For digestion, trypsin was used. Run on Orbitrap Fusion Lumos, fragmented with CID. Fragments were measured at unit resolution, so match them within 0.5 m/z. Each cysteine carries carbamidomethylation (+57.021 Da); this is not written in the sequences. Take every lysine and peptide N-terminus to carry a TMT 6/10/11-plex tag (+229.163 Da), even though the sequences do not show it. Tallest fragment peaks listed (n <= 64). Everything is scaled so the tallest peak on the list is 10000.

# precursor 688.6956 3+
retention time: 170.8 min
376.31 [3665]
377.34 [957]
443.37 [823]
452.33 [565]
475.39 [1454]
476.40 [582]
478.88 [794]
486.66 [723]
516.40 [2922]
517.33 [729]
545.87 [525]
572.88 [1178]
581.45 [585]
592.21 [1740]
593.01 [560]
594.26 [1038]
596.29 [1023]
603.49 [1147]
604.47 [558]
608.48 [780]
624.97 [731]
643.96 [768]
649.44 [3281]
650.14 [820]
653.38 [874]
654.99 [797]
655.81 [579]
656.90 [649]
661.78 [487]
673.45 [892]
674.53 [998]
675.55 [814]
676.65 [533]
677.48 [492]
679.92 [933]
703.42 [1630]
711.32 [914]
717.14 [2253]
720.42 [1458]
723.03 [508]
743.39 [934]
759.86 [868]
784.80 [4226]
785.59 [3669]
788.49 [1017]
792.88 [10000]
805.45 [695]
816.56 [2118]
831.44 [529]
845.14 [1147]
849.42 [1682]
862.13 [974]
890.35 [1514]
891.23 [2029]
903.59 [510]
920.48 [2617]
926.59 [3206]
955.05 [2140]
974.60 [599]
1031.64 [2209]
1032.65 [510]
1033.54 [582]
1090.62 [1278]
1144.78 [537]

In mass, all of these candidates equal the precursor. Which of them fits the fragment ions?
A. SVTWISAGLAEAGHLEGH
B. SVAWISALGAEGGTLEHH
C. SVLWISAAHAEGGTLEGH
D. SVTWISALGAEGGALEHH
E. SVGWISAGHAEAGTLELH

It is A, SVTWISAGLAEAGHLEGH. Matched b and y ions stand at 21 for A, 4 for B, 5 for C, 14 for D and 3 for E.

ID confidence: almost certain, 99%
Interpreted peaks:
545.87	y11^2+
572.88	b9^2+
581.45	y12^2+
592.21	y5
608.48	b10^2+
624.97	y13^2+
649.44	y6
703.42	b4
720.42	y7
805.45	b14^2+
816.56	b5
831.44	y8-H2O
849.42	y8
862.13	b15^2+
903.59	b6
920.48	y9
926.59	b16^2+
955.05	b17^2+
974.60	b7
1031.64	b8
1032.65	b8 isotope
1033.54	y10
1090.62	y11
1144.78	b9